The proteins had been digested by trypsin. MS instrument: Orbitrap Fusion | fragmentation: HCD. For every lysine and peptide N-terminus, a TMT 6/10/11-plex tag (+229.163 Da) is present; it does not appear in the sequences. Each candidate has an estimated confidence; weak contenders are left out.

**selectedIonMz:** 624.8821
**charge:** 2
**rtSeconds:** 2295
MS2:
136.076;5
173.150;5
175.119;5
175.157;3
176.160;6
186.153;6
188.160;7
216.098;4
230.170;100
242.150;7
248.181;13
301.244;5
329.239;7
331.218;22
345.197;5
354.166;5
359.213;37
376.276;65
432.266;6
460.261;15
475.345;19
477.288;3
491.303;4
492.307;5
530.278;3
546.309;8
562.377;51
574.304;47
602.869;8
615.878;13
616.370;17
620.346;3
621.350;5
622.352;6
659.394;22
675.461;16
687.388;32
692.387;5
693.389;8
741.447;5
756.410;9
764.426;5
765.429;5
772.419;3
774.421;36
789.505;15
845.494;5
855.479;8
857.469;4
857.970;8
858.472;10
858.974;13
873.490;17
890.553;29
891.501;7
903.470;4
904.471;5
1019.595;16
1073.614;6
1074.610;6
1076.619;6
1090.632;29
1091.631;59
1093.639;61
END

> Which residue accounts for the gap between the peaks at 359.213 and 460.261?
The observed gap, 101.048, agrees with the residue mass of threonine (T), 101.048.

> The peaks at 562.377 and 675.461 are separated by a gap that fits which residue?
Measured gap 113.084 versus residue mass 113.084: a match to leucine or isoleucine (L/I).

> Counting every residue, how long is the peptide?
It has 7 residues.

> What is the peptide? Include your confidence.
ETNISVK 99%

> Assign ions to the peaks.
int TN (216.098), tag ion (230.170), a1 (331.218), b1 (359.213), y1 (376.276), a2 (432.266), b2 (460.261), y2 (475.345), a3 (546.309), y3 (562.377), b3 (574.304), precursor-H2O^2 (615.878), precursor-NH3^2 (616.370), a4 (659.394), y4 (675.461), b4 (687.388), b5-H2O (756.410), b5 (774.421), y5 (789.505), a6 (845.494), b6-H2O (855.479), b6 (873.490), y6 (890.553)